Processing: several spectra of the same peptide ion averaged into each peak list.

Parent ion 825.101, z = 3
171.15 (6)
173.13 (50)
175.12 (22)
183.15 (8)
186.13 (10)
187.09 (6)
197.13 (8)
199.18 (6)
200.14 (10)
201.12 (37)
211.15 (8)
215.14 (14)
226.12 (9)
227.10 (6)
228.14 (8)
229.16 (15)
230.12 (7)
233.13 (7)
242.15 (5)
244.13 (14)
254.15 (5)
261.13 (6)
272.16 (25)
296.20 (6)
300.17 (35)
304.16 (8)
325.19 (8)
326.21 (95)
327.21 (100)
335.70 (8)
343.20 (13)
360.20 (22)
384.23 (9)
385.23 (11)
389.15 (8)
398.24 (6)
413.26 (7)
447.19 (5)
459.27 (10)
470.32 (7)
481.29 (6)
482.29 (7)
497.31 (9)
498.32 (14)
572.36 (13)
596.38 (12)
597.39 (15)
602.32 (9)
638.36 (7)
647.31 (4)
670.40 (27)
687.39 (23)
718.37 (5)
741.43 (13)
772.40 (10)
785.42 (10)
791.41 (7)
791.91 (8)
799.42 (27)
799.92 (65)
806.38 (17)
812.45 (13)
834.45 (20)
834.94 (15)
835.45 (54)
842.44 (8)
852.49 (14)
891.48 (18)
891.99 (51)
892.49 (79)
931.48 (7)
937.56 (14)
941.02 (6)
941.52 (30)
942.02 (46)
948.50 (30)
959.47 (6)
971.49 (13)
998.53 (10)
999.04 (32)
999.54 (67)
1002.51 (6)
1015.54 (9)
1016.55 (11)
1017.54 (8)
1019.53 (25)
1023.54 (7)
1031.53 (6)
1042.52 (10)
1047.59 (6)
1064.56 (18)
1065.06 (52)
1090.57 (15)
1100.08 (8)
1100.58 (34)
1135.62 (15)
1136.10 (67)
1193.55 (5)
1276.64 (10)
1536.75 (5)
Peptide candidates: {"LWLPKGELPYGEAANFDLVGQR": "very high, 99%"}
PTMs: none; Calculated monoisotopic mass: 2472.2801 Da; Intensity explained: 15%; Source protein: NAD-capped RNA hydrolase NudC (nudC, P32664); Residues: 21-42; Taxon: Escherichia coli
Fragment ions:
y1	175.12
b2	300.17
y3	360.20
int LVGQ	398.24
b3	413.26
int PYGE	447.19
y4	459.27
y5	572.36
y6	687.39
y7	834.45
y8-NH3	931.48
b8	937.56
y8	948.50
y9-NH3	1002.51
y9	1019.53
y10	1090.57
y12	1276.64
y14	1536.75

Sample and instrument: Source species: Escherichia coli. The method of fragmentation was HCD.